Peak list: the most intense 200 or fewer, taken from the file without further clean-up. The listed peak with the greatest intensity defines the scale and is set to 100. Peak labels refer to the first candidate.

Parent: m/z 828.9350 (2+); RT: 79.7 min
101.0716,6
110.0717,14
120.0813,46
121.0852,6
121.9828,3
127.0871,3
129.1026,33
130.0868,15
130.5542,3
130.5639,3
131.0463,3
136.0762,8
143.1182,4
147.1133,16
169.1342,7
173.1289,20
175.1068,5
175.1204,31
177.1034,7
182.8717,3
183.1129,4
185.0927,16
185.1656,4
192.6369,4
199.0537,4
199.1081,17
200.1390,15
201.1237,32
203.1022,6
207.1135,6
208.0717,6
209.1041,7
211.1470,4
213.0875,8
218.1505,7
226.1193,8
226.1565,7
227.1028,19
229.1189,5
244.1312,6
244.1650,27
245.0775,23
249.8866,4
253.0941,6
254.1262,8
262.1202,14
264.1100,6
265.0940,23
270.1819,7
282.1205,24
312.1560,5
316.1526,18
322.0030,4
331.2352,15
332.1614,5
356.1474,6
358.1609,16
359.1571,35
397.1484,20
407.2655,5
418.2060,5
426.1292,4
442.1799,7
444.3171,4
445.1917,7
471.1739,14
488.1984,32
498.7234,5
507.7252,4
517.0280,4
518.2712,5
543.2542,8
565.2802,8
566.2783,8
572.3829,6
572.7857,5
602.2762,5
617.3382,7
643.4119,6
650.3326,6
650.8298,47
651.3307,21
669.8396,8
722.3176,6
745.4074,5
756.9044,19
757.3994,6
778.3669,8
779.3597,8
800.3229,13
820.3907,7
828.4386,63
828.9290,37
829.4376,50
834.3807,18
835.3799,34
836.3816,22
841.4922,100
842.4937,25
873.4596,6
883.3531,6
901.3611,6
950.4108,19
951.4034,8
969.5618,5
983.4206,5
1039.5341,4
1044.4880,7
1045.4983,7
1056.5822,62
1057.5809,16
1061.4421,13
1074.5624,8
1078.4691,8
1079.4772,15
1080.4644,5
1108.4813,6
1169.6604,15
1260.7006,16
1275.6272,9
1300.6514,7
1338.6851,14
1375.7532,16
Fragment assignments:
y1 +K: 147.1133
y2 +A: 218.1505
y3 +L: 331.2352
y4 +L: 444.3171
y5 +Q: 572.3829
y6 +A: 643.4119
y12: 1260.7006
y13 +D: 1375.7532
y14 2+ +H: 756.9044
b2 +[Carbamidomethyl]-SH: 282.1205
b3 +D: 397.1484
b7: 800.3229
b8 +T: 901.3611
b9 2+ +L: 507.7252
b10 2+ +A: 543.2542
y1-H2O: 129.1026
y1-NH3: 130.0868
y2-H2O: 200.1390
y2-NH3: 201.1237
b2-H2O: 264.1100
b8-H2O: 883.3531
b8-H2O 2+: 442.1799
b9-H2O 2+: 498.7234
a2: 254.1262
p 2+: 828.9290
Q immonium: 101.0716
H immonium: 110.0717
y14 2+ M+1: 757.3994
p 2+ M+1: 829.4376
Sequence: [Carbamidomethyl]-SHDTTSNTLAQLLAK, moderate or SH[Carbamidomethyl]DTTSNTLAQLLAK, very low
From protein: Caveolae-associated protein 3 (CAVIN3, Q969G5)
Precursor neutral mass: 1655.855 Da

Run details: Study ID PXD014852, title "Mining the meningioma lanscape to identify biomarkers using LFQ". This sample is of Homo sapiens origin. Experimental condition: material: brain tumor tissue; clinical group: meningioma. Protein cleavage by trypsin. Instrument = Q Exactive; fragmentation = HCD.